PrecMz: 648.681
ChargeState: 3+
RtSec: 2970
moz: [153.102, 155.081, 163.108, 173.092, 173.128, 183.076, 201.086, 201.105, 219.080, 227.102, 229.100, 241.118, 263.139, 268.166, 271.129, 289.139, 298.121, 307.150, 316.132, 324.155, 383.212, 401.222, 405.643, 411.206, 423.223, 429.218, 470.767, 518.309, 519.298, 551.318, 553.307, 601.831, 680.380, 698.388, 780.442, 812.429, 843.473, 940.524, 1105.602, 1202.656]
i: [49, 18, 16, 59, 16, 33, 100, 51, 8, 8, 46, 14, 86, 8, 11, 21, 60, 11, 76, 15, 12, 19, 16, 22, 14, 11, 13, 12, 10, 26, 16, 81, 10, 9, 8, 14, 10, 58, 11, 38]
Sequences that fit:
- EAIPMSIPPEVKFNKPF: 0.90
Modifications: none | Molecular formula: C92H142N20O24S | Matched intensity: 59% | Backbone bonds with an ion: 5 of 16 | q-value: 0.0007 | From protein: Alpha-1-antitrypsin (SERPINA1, P01009) | Location: 378-394 | Taxon: Homo sapiens
Peaks accounted for: b2+ at 201.086, y2+ at 263.139, y10++ at 601.831, int(PMS) at 316.132, int(PMS-H2O) at 298.121, a2+ at 173.092, y10+ at 1202.656, b2-H2O+ at 183.076, int(PPEVK) at 551.318, y9++ at 553.307, int(PPE) at 324.155, int(PPEV) at 423.223, int(KFNK) at 518.309, y9+ at 1105.602, int(IPMS) at 429.218, int(PPEVKF) at 698.388, y6+ at 780.442

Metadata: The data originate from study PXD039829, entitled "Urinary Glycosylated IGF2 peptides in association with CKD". Sample from Homo sapiens. The peptides under study were measured in the absence of a protease digestion step.